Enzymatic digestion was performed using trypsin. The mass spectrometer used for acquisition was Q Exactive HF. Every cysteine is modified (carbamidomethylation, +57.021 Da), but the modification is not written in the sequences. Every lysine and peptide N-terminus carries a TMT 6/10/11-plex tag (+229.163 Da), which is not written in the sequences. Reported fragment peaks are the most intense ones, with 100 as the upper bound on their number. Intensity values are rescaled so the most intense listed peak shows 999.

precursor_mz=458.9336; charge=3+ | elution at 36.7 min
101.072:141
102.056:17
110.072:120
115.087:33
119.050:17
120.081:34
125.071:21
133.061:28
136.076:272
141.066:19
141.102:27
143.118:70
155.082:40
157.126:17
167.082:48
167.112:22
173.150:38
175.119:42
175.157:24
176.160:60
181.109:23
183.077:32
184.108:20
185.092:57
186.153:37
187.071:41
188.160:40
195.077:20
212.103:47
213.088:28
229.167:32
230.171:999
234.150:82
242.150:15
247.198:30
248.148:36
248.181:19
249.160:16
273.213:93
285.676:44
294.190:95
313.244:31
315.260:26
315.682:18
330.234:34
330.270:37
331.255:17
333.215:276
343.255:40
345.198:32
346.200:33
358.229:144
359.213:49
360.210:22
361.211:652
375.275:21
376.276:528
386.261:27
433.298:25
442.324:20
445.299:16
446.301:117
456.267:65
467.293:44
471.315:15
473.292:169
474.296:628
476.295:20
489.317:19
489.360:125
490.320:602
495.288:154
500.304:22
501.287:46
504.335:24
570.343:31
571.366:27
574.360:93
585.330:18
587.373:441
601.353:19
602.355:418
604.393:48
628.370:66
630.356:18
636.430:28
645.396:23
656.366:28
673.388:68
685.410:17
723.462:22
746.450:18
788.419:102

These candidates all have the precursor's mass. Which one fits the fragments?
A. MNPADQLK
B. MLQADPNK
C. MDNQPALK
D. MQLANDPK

B.

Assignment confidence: 99%
Assignments:
* 101.07 = imm. Q
* 184.11 = int. PN-CO
* 185.09 = int. DP-CO
* 187.07 = int. AD
* 212.10 = int. PN
* 213.09 = int. DP
* 230.17 = tag ion
* 242.15 = int. LQ
* 285.68 = y3-NH3++
* 294.19 = y3++
* 333.22 = a1
* 361.21 = b1
* 376.28 = y1
* 446.30 = a2
* 473.29 = y2-NH3
* 474.30 = b2
* 490.32 = y2
* 570.34 = y3-NH3
* 574.36 = a3
* 585.33 = b3-NH3
* 587.37 = y3
* 602.36 = b3
* 645.40 = a4
* 656.37 = b4-NH3
* 673.39 = b4
* 788.42 = b5